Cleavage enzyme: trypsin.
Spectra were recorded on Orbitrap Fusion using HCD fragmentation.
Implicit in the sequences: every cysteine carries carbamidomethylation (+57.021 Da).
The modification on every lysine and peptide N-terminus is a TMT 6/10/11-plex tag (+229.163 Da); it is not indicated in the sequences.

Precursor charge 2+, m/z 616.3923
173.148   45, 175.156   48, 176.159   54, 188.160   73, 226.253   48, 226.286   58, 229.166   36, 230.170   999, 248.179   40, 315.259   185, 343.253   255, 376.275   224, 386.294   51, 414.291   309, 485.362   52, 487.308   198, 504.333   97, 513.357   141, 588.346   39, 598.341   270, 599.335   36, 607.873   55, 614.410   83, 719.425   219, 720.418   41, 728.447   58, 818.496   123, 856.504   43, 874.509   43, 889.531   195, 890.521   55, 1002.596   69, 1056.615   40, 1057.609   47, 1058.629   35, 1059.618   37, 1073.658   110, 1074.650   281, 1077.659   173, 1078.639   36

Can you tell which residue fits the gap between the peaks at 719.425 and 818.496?
It works out to 99.071, which fits valine (V) (residue mass 99.068).

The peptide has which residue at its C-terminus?
K, lysine.

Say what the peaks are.
cleaved tag = 230.170; b2 = 414.291; b1 = 343.253; y1 = 376.275; y4 = 719.425; y2-NH3 = 487.308; y6 = 889.531; a1 = 315.259; b3 = 513.357; y5 = 818.496; y2 = 504.333; b4 = 614.410; b5 = 728.447; precursor-NH3^2 = 607.873; a3 = 485.362; a2 = 386.294; b6 = 856.504

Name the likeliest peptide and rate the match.
LAVTNQK (confidence 99%)